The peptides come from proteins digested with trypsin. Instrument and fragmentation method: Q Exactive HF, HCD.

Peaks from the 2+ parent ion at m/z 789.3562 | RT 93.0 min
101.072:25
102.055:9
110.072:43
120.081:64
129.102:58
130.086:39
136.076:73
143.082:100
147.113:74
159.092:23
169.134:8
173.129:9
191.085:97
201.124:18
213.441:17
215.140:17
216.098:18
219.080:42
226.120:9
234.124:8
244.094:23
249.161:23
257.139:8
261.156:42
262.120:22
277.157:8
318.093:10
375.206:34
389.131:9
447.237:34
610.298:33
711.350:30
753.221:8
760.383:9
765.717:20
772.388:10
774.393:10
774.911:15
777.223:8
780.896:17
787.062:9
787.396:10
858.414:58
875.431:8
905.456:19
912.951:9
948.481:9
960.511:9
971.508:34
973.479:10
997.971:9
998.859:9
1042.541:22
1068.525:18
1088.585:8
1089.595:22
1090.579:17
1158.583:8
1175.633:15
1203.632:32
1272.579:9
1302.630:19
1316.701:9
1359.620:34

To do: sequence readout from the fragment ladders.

The 2+ precursor ion, m/z 789.3562, has neutral mass 1576.698 Da.

From the C-terminus, the y series, with water plus one proton (19.018) as its origin:
y1 147.113: +128.095 = K
y2 261.156: +114.043 = N
y3 447.237: +186.081 = W
y4 610.298: +163.061 = Y
y5 711.350: +101.052 = T
y6 858.414: +147.064 = F
y7 971.508: +113.094 = L/I
y8 1042.541: +71.033 = A
y10 1272.579: +230.038 = perhaps D + D
y11 1359.620: +87.041 = S
From the last y ion to the intact peptide (MH+): 218.09 = a mass that would fit A + M(+15.99), or M + S

So far the sequence reads {218.09}S{230.038}ALFTYWNK, with masses in place of the unread parts. I and L are not distinguished.

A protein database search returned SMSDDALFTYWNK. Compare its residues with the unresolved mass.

218.09 Da is SM, whose residues add up to 218.073.
230.038 Da is DD, whose residues add up to 230.054.
Calculated mass 1576.687 Da; observed 1576.698 Da.

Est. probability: 0.99
Peak annotations:
191.09  a2
147.11  y1
136.08  imm(Y)
120.08  imm(F)
129.10  y1-18
858.41  y6
219.08  b2
261.16  y2
130.09  y1-17
1359.62  y11
447.24  y3
971.51  y7
610.30  y4
711.35  y5
159.09  imm(W)
1042.54  y8
318.09  internal SDD
389.13  internal SDDA
1272.58  y10